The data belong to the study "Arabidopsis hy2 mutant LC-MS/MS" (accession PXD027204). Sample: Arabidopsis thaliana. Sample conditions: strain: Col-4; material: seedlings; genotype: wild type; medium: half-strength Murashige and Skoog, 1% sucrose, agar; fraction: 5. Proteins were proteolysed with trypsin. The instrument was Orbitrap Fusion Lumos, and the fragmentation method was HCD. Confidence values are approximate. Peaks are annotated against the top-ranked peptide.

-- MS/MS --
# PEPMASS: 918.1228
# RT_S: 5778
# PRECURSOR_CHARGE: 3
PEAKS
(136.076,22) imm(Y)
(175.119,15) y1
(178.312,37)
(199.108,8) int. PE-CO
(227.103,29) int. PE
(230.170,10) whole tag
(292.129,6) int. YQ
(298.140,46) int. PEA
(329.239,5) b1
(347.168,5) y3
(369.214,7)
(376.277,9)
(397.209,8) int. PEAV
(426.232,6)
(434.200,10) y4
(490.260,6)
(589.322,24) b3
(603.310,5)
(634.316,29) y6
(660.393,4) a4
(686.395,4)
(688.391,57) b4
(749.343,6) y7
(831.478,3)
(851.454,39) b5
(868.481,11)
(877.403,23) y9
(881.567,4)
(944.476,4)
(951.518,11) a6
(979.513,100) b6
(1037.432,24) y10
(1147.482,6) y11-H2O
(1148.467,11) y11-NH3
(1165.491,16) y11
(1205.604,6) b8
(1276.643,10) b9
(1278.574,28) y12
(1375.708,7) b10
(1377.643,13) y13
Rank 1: (+229.16)-VMEVYQPEAVVLQC(+57.02)GADSLSGDR
Chance of being right: 0.99
Not ruled out: none close
Modified residues: a TMT 6/10/11-plex tag on the N-terminus and carbamidomethylation on C14
Calculated mass: 2751.3411 Da
Mass error: +2.0 ppm
Explained intensity: 86%
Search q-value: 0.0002
Observed mass: 2751.347 Da
Residues the ladder does not order: M2-E3, P7-E8, G15-A16, S18-L19, G21-D22